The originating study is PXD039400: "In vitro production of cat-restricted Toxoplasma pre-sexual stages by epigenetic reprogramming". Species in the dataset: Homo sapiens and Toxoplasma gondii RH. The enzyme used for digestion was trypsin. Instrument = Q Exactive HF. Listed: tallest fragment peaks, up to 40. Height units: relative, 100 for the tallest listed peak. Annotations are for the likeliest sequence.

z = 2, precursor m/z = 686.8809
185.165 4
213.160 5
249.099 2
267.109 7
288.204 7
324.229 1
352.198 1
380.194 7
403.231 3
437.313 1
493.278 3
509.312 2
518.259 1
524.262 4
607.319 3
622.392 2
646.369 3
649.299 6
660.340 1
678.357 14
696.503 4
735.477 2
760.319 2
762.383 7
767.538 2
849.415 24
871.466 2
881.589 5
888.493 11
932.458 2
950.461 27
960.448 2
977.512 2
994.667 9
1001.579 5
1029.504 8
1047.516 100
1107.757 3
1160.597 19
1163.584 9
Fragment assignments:
mz,ion
288.204,y2
403.231,y3
518.259,y4
649.299,y5
762.383,y6
849.415,y7
950.461,y8
1047.516,y9
524.262,y9(2+)
1160.597,y10
213.160,b2
932.458,y8-H2O
1029.504,y9-H2O
185.165,a2
ID: LVLPTSLMDDLR
Estimated confidence: confident, 99%
Modifications: none; Share of listed intensity explained: 68%; Cleavages seen: 9 of 11; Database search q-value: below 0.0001; Source protein: Coatomer alpha subunit, putative (BN1205_090650, B9QK32); Residues: 1074-1085; Residues the ladder does not order: L1-V2, L11-R12